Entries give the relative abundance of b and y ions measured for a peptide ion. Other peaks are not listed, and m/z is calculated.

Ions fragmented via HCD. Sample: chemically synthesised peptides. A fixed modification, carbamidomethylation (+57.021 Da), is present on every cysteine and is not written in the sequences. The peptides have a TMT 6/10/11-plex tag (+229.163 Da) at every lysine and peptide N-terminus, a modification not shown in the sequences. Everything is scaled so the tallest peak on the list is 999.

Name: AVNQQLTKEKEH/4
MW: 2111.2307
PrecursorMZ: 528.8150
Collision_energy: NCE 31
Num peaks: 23
156.077 280 y1+
285.119 40 y2+
301.207 170 b1+
321.692 300 y3++
376.897 20 y5+++
386.214 60 y4++
400.276 370 b2+
410.580 120 y6+++
448.275 80 y7+++
490.961 30 y8+++
514.319 460 b3+
533.647 40 y9+++
564.843 220 y5++
604.684 40 y11+++
610.047 130 b10+++
615.366 999 y6++
642.377 310 y3+
653.061 579 b11+++
671.416 110 b8++
671.908 909 y7++
735.938 300 y8++
770.436 220 b5+
771.420 110 y4+

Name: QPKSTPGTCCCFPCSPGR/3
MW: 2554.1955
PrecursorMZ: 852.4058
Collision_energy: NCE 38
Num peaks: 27
120.081 50 F immonium
175.119 210 y1+
329.193 430 y3+
337.158 90 y6++
358.229 999 b1+
406.773 170 b3++
416.225 230 y4+
450.289 250 b4++
500.813 739 b5++
576.256 90 y5+
577.850 160 b7++
628.374 150 b8++
673.309 969 y6+
708.389 140 b9++
778.299 200 y13++
788.405 130 b10++
820.377 240 y7+
868.420 220 b11++
899.571 90 b4+
941.954 190 b12++
980.408 180 y8+
1000.619 110 b5+
1099.494 739 y17++
1140.438 170 y9+
1300.469 110 y10+
1458.538 60 y12+
1555.591 260 y13+

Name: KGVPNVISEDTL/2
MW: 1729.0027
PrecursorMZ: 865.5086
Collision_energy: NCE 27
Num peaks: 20
233.150 80 y2+
348.177 30 y3+
477.219 10 y4+
527.345 589 b6++
564.251 50 y5+
583.887 759 b7++
587.428 80 b1+
627.403 300 b8++
644.450 50 b2+
677.335 30 y6+
691.924 310 b9++
743.518 390 b3+
749.438 999 b10++
799.961 410 b11++
954.614 40 b5+
987.499 90 y9+
1053.682 90 b6+
1166.766 110 b7+
1253.798 30 b8+
1382.841 10 b9+

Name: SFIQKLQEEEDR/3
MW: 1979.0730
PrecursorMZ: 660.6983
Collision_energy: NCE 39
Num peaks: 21
175.119 999 y1+
290.146 490 y2+
317.202 200 b1+
419.188 110 y3+
464.271 210 b2+
531.839 220 b5++
548.231 120 y4+
577.355 130 b3+
588.381 110 b6++
638.341 20 y8++
652.411 100 b7++
677.274 40 y5+
702.370 30 y9++
705.413 70 b4+
716.932 80 b8++
758.912 20 y10++
781.453 50 b9++
805.332 50 y6+
845.974 50 b10++
903.488 120 b11++
918.416 50 y7+

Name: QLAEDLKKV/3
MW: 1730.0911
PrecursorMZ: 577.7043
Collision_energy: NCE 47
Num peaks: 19
358.229 999 b1+
416.805 20 y3++
471.313 340 b2+
473.347 260 y4++
475.344 350 y2+
530.860 30 y5++
542.350 220 b3+
595.381 20 y6++
628.884 50 b7++
630.900 70 y7++
671.393 130 b4+
687.442 70 y8++
786.419 490 b5+
832.602 30 y3+
899.504 90 b6+
945.686 30 y4+
1060.713 20 y5+
1189.756 20 y6+
1260.793 30 y7+

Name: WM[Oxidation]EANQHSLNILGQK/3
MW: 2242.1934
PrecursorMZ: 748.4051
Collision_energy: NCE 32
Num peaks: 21
376.276 599 y1+
416.250 50 b1+
504.334 170 y2+
561.356 999 y3+
571.766 250 b7++
615.282 470 b8++
619.875 90 y9++
671.824 130 b9++
674.440 979 y4+
692.328 120 b3+
728.846 669 b10++
740.925 30 y11++
785.388 330 b11++
787.524 240 y5+
841.930 80 b12++
901.567 380 y6+
914.483 50 y14++
1005.466 350 b6+
1014.651 250 y7+
1101.683 260 y8+
1142.525 40 b7+

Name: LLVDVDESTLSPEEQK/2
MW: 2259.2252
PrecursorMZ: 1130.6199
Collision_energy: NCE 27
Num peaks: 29
343.254 509 b1+
376.276 310 y1+
456.338 609 b2+
504.334 290 y2+
555.407 470 b3+
633.377 250 y3+
670.434 989 b4+
762.419 20 y4+
769.502 280 b5+
859.472 999 y5+
884.529 569 b6+
946.504 649 y6+
1013.572 290 b7+
1059.588 240 y7+
1100.604 200 b8+
1160.636 160 y8+
1201.651 190 b9+
1247.668 290 y9+
1314.735 240 b10+
1376.711 380 y10+
1401.767 380 b11+
1491.738 310 y11+
1590.806 330 y12+
1627.863 50 b13+
1705.833 260 y13+
1756.905 50 b14+
1804.901 160 y14+
1884.964 30 b15+
1917.985 100 y15+

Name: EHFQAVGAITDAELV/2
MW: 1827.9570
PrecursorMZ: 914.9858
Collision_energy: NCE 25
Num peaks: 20
231.170 30 y2+
499.766 50 b7++
535.285 200 b8++
591.827 150 b9++
642.351 60 b10++
643.340 30 b3+
647.325 20 y6+
699.864 260 b11++
735.383 290 b12++
735.883 110 y14++
771.399 50 b4+
799.904 999 b13++
842.436 90 b5+
856.446 290 b14++
941.504 120 b6+
998.526 20 b7+
1069.563 60 b8+
1182.647 70 b9+
1283.695 10 b10+
1598.801 20 b13+

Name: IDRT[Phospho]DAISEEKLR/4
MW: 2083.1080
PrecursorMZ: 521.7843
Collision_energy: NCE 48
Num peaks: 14
175.119 999 y1+
288.203 80 y2+
307.695 170 b3++
323.234 80 y3++
343.254 220 b1+
387.755 120 y4++
452.277 30 y5++
455.715 110 b5++
458.281 490 b2+
495.793 260 y6++
552.335 90 y7++
587.853 200 y8++
645.367 80 y9++
990.578 40 y6+

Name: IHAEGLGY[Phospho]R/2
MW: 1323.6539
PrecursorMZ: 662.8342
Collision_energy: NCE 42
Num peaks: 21
175.119 579 y1+
340.700 100 b4++
343.254 999 b1+
369.211 380 b5++
418.149 110 y2+
425.753 30 b6++
454.264 70 b7++
475.170 160 y3+
480.313 609 b2+
491.711 90 y8++
551.350 230 b3+
575.778 20 b8++
588.254 100 y4+
645.276 679 y5+
680.393 190 b4+
737.414 240 b5+
774.318 140 y6+
845.355 380 y7+
850.498 70 b6+
907.520 60 b7+
982.414 350 y8+